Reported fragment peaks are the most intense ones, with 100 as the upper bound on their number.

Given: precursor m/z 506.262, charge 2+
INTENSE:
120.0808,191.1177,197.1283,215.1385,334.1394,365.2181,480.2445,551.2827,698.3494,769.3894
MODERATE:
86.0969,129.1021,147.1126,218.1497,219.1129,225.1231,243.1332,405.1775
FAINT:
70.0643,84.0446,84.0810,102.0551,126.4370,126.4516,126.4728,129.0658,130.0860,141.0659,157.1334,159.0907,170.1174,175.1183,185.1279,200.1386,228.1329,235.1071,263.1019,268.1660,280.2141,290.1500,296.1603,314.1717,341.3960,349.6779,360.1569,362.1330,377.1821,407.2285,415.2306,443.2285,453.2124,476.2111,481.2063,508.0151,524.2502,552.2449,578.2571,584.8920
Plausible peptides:
- ELAFADFAK (confident)
Modified residues: none; Elemental formula: C48H70N10O14; Calculated mass: 1010.5073 Da; Intensity explained: 87%; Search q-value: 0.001; From protein: Peptide hydrolase (SMACR_01126, A0A8S8ZU21); Position in protein: 386-394; Species: Sordaria macrospora; Precursor neutral mass: 1010.509 Da; Cleavage: one end was not made by the enzyme; Order taken from the database: E1-L2
Matched peaks:
  147.1126 y1
  218.1497 y2
  365.2181 y3
  480.2445 y4
  551.2827 y5
  698.3494 y6
  349.6779 y6^2+
  769.3894 y7
  243.1332 b2
  314.1717 b3
  129.1021 y1-H2O
  130.0860 y1-NH3
  200.1386 y2-H2O
  225.1231 b2-H2O
  296.1603 b3-H2O
  443.2285 b4-H2O
  102.0551 a1
  215.1385 a2
  157.1334 internal LA-CO
  185.1279 internal LA
  191.1177 internal AF-CO
  219.1129 internal AF
  235.1071 internal DF-CO
  263.1019 internal DF
  290.1500 internal AFA
  334.1394 internal FAD
  405.1775 internal AFAD
  481.2063 internal FADF
  84.0446 imm. E-H2O
  84.0810 imm. K-NH3
  86.0969 imm. L/I
  120.0808 imm. F

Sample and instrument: Organism(s): Sordaria macrospora. Sample conditions: strain: R19027 (wild type); genotype: wild type; genome: PRJNA391581; material: mycelium; time: 7 days; medium: BMM liquid medium; method: trypsin digestion, pH 8. Proteolytic enzyme: trypsin.